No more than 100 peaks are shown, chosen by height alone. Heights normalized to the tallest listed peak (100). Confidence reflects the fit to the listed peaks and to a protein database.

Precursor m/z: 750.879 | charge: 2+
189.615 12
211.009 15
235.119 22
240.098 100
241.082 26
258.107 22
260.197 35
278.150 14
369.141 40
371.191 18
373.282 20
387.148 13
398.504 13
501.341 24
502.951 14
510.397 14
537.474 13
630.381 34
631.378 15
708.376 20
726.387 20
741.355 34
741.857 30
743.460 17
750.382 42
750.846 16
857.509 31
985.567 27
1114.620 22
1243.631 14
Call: EQEEQNIEQIIK
Estimated confidence: 0.99
Other possibilities: -
PTMs: none
Chemical formula: C63H105N17O25
Explained intensity: 60%
Bonds covered: 9 of 11
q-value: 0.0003
Stretches of unproven order: E1-Q2, I11-K12
Fragment matches: b(2)-H2O (240.098), b(2)-NH3 (241.082), b(2) (258.107), y(2) (260.197), b(3)-H2O (369.141), int. IEQ (371.191), y(3) (373.282), b(3) (387.148), y(4) (501.341), y(5) (630.381), y(6) (743.460), y(7) (857.509), y(8) (985.567), y(9) (1114.620), y(10) (1243.631)

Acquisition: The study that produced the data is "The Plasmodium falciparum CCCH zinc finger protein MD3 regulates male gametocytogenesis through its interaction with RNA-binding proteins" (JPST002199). Experimental condition: organism: Plasmodium falciparum. The protein sample was treated with trypsin for digestion. The fragmentation method was HCD.